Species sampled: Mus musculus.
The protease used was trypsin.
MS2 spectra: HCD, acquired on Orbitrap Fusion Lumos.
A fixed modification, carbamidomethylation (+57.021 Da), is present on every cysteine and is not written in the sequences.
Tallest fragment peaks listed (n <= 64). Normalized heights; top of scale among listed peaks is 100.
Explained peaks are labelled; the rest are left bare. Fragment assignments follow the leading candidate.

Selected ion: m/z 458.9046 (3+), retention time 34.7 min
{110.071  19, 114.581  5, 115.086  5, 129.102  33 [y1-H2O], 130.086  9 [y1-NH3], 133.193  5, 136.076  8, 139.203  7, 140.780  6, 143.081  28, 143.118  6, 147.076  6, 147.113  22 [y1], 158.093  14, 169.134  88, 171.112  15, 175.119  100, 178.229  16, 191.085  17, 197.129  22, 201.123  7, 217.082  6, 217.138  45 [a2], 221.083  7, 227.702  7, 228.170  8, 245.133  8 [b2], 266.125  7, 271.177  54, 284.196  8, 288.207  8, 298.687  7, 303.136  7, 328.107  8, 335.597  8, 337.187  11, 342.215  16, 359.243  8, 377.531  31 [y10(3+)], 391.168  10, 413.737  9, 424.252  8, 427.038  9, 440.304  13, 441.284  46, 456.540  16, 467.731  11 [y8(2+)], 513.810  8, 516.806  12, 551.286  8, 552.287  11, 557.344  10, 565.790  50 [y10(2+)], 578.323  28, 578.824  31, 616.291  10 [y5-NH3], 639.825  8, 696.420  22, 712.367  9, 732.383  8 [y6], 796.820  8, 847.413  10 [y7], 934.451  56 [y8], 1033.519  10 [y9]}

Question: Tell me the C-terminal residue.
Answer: Lysine (K)

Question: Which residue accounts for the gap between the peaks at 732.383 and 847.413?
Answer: Delta = 115.030; match: aspartate (D) (residue mass 115.027).

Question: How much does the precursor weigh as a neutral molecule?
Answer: Applying (m/z − 1.00728) × 3 yields 1373.692 Da.

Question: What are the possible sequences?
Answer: LMPVSDVNDKEK
Probability correct: 99%